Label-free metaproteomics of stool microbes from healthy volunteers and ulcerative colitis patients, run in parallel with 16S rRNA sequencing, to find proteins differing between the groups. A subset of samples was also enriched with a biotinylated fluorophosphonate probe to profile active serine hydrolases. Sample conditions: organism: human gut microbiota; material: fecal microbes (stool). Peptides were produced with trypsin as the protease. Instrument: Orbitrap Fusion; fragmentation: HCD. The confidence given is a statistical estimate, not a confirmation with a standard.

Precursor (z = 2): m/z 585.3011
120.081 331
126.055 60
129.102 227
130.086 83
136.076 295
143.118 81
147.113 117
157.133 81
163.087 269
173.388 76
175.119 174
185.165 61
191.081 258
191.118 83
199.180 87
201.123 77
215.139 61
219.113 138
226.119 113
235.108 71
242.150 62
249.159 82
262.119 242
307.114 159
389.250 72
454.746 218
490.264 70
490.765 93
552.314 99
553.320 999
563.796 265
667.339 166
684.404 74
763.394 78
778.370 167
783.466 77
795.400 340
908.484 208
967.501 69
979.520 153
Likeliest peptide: [Carbamyl]-FAIQDYNKK - 85%; alternatively anything else - 15%
Mods: carbamylation on the N-terminus; Formula: C53H80N14O16; Calculated monoisotopic mass: 1168.5877 Da; Precursor mass error: -0.0 ppm; Bonds covered: 7 of 8; Neutral mass: 1168.588 Da; Order not fixed by the main ion series: N7-K8
Explained peaks: 795.400 is y6, 120.081 is imm. F, 136.076 is imm. Y, 163.087 is a1, 191.081 is b1, 262.119 is b2, 129.102 is y1-18, 454.746 is y7^2, 908.484 is y7, 778.370 is y6-17, 667.339 is y5, 979.520 is y8, 147.113 is y1, 552.314 is y4, 130.086 is y1-17, 389.250 is y3, 490.264 is y8^2, 242.150 is internal IQ